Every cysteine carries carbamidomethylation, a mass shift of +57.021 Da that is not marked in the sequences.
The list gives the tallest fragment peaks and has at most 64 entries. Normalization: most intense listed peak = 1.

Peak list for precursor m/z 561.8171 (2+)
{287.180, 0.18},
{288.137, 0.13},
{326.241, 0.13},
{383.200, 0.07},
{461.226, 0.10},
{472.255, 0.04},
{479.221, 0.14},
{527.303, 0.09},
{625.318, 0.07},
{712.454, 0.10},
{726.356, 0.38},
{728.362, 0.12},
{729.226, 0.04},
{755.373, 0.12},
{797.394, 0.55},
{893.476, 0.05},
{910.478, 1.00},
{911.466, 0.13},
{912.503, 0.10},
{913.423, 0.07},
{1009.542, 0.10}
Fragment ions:
  288.137 internal-TW
  326.241 b(3)+
  472.255 internal-IATW
  625.318 y(4)+
  726.356 y(5)+
  797.394 y(6)+
  910.478 y(7)+
  1009.542 y(8)+
Possible identities: {"LVIATWTYR": "99%"}
Modified residues: none
Formula: C54H83N13O13
Precursor error: -3.3 ppm
Matched intensity: 65%
Bonds covered: 5 of 8
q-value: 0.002
Measured neutral mass: 1121.620 Da
Cleavage: one end was not made by the enzyme

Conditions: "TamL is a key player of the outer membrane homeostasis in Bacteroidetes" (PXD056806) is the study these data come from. The biological material was derived from Flavobacterium johnsoniae. Sample conditions: medium: CYE medium. Digested with trypsin. Tandem mass spectra were obtained on timsTOF Pro.